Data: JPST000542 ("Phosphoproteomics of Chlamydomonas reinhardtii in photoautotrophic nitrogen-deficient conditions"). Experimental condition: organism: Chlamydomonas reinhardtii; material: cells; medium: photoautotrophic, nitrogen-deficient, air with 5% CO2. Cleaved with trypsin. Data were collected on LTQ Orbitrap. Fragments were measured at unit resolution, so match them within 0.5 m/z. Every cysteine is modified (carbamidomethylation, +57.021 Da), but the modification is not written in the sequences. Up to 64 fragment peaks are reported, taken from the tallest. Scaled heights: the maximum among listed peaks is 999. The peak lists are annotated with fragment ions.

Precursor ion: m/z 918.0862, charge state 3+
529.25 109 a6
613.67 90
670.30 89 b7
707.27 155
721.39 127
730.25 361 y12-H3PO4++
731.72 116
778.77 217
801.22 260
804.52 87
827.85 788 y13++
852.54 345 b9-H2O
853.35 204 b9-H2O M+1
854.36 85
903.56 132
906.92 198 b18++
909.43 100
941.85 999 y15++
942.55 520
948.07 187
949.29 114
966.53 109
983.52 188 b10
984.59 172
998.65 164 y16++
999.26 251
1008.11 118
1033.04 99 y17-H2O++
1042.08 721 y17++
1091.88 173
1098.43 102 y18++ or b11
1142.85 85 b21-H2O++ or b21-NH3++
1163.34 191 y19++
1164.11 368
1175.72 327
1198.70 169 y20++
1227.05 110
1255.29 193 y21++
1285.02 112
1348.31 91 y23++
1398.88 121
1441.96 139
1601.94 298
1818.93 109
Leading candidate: GVSLAELSLIDPATIDSERS[+79.9663]S[+79.9663]FER
Confidence: 35%
Also possible: GVSLAELSLIDPAT[+79.9663]IDSERSS[+79.9663]FER (confidence 15%); GVSLAELSLIDPAT[+79.9663]IDSERS[+79.9663]SFER (confidence 15%); GVSLAELSLIDPATIDS[+79.9663]ERSS[+79.9663]FER (confidence 10%); other (confidence 25%)
The peaks do not settle the modification site.
Precursor neutral mass: 2751.237 Da